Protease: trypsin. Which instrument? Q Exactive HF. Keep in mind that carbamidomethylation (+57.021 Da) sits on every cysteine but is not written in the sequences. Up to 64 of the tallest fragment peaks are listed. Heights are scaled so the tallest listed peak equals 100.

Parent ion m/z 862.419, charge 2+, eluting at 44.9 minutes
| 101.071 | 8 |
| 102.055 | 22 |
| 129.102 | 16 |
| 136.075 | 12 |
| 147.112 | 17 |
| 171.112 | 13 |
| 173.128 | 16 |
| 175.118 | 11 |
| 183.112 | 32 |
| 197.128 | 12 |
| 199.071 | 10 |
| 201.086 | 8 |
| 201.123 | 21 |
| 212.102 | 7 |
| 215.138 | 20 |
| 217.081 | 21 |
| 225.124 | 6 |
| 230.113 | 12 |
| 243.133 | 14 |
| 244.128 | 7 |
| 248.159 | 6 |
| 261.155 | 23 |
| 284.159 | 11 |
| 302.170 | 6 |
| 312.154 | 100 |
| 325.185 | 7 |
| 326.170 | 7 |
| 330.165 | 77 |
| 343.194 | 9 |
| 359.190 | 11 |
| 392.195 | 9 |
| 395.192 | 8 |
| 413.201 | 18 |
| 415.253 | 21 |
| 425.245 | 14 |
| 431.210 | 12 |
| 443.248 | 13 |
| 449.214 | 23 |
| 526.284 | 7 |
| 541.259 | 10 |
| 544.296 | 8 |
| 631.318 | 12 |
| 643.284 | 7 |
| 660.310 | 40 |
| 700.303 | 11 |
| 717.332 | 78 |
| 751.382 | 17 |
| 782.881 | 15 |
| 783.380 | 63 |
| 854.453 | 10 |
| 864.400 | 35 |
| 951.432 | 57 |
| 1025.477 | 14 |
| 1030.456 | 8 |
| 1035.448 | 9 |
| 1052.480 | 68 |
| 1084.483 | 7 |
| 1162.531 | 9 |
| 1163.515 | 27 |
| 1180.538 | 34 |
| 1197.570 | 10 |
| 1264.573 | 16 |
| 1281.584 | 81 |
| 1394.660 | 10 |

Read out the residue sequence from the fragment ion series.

For precursor m/z 862.419 and charge 2+: neutral mass 1722.823 Da.

y series | from C-terminus | start H2O + H+ (19.018):
y1 147.112: +128.094 = K
y2 261.155: +114.043 = N
y3 392.195: +131.040 = M
y4 449.214: +57.019 = G
y6 660.310: +211.096 = tentatively N + P, order unknown
y7 717.332: +57.022 = G
y8 864.400: +147.068 = F
y9 951.432: +87.032 = S
y10 1052.480: +101.048 = T
y11 1180.538: +128.058 = Q
y12 1281.584: +101.046 = T
y13 1394.660: +113.076 = L/I
From the last y ion to the whole peptide (MH+): 329.17 = an open gap

The b ions, taken from the N-terminus, build up from a proton (1.007):
b2 201.123: +200.116 = tentatively L/I + S, or T + V, order unknown
b3 330.165: +129.042 = E
b4 443.248: +113.083 = L/I
b5 544.296: +101.048 = T

From these steps alone: [200.116]ELTQTSFG[211.096]GMNK. Each L may be isoleucine.

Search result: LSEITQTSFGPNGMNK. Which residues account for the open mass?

200.116: LS, 200.116 by calculation
211.096: PN, 211.096 by calculation
Its calculated mass is 1722.825 Da, and the precursor gives 1722.823.

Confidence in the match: very strong
Interpreted peaks:
b3-H2O: 312.154
y12: 1281.584
y7: 717.332
b3: 330.165
y10: 1052.480
y9: 951.432
y6: 660.310
y8: 864.400
y11: 1180.538
b2-H2O: 183.112
y11-NH3: 1163.515
y4: 449.214
y2: 261.155
imm E: 102.055
b2: 201.123
internal SE: 217.081
a4: 415.253
internal IT: 215.138
y1: 147.112
a2: 173.128
y1-H2O: 129.102
internal EI: 243.133
b4: 443.248
internal IT-H2O: 197.128
internal TQ: 230.113
internal SEIT: 431.210
y7-NH3: 700.303
y13: 1394.660
internal SE-H2O: 199.071
internal ITQ: 343.194
y10-NH3: 1035.448
y11-H2O: 1162.531
y3: 392.195
b5: 544.296
imm Q: 101.071
b5-H2O: 526.284
y2-NH3: 244.128
internal ITQ-H2O: 325.185
y6-NH3: 643.284
internal PN: 212.102
a3: 302.170
internal EI-H2O: 225.124